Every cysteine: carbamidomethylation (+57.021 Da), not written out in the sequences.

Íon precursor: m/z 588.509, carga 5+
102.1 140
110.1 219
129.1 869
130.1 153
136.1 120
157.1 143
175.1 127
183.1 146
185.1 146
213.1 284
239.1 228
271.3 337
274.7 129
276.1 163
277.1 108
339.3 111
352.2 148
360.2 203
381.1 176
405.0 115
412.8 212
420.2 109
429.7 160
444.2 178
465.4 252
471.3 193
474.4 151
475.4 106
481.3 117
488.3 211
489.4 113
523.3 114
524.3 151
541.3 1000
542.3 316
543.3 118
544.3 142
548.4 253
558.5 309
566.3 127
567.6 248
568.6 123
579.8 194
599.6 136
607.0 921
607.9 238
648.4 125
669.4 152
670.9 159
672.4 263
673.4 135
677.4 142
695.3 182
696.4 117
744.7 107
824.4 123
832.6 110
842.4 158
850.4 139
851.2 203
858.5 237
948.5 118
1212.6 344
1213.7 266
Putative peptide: HTLITEM(+15.99)VALNPDFKPPADYKPPATR (very strong)
Bonds covered: 18 of 25
Measured neutral mass: 2937.509 Da
Matched peaks: 110.1 = imm H, 136.1 = imm Y, 157.1 = y1-H2O, 175.1 = y1, 239.1 = b2, 271.3 = y5++, 276.1 = y2, 352.2 = b3, 444.2 = y4, 471.3 = b8++, 474.4 = y8++, 523.3 = y5-H2O, 524.3 = y5-NH3, 541.3 = y5, 542.3 = y5 iso1, 548.4 = b5-H2O, 558.5 = y10++, 566.3 = b5, 567.6 = y15+++, 607.0 = y11++, 669.4 = y6, 670.9 = y12++, 677.4 = b6-H2O, 695.3 = b6, 744.7 = y13++, 824.4 = b7-H2O, 832.6 = y7, 842.4 = b7, 850.4 = y15++, 1212.6 = y11, 1213.7 = y11 iso1

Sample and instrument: Sample organism: Mus musculus. Proteins were digested with trypsin. Low-resolution MS/MS; allow 0.5 m/z on fragment masses.